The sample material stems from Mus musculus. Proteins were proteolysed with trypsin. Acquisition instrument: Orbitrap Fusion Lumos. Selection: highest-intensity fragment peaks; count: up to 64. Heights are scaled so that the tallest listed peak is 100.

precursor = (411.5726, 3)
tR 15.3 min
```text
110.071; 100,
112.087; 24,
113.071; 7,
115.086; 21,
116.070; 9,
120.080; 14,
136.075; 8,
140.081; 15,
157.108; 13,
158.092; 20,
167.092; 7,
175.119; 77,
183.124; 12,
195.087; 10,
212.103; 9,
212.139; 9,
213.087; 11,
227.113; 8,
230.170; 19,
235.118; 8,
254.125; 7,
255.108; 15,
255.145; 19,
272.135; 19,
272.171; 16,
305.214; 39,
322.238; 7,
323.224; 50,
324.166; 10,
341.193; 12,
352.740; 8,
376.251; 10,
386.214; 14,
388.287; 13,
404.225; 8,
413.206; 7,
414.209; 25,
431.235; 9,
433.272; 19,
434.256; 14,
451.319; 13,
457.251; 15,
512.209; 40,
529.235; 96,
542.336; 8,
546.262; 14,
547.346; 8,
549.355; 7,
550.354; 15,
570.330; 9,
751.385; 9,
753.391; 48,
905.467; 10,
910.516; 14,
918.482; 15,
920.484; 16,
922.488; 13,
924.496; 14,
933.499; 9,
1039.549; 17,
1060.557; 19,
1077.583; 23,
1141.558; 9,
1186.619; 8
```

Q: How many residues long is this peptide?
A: 8 amino acid residues.

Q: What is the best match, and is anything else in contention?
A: RDAADK(tmtpro)PR, very strong, 99%

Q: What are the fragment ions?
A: 112.087: imm. R-NH3, 157.108: y1-H2O, 158.092: y1-NH3, 175.119: y1, 254.125: b2-H2O, 255.108: b2-NH3, 255.145: y2-NH3, 272.135: b2, 272.171: y2, 305.214: intact tag, 352.740: y3(2+), 386.214: a4, 414.209: b4, 512.209: b5-NH3, 529.235: b5

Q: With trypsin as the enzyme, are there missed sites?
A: 1 skipped, after R1.